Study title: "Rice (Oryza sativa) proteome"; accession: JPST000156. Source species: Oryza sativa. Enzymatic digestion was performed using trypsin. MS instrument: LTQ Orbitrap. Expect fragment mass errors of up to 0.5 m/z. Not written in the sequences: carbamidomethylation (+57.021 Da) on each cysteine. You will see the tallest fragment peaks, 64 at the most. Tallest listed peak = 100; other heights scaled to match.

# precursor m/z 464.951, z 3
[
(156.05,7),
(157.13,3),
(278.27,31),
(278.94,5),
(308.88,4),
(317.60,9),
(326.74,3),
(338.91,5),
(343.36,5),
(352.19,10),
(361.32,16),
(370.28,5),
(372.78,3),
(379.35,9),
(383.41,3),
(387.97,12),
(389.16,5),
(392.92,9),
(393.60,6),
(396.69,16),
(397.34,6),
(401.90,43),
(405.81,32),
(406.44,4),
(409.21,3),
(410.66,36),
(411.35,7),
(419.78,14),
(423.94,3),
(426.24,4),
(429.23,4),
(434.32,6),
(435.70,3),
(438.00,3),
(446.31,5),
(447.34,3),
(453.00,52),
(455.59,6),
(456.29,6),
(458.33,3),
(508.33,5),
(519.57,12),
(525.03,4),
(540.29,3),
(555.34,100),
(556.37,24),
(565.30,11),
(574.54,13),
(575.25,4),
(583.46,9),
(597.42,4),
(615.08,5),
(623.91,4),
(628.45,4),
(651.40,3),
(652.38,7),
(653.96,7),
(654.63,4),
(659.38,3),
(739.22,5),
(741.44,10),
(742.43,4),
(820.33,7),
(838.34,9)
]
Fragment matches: y5 2+ at 278.27, b6-H2O 2+ at 317.60, b6 2+ at 326.74, b7-H2O 2+ or b3-H2O at 361.32, b7 2+ at 370.28, b3 at 379.35, y8-H2O 2+ at 405.81, b8 2+ at 419.78, y4 at 458.33, b4 at 508.33, y5 at 555.34, y5 isotope at 556.37, b5 at 565.30, b11 2+ at 574.54, b12 2+ at 623.91, y12 2+ at 628.45, b6 at 652.38, b7 at 739.22, y7 at 741.44, y7 isotope at 742.43, b8 at 838.34
Putative peptide: HKIEGSSVPLVVK
Confidence: confident
Molecular formula: C63H109N17O18
Theoretical neutral mass: 1391.8136 Da
Matched intensity: 48%
Bond coverage: 10 of 12
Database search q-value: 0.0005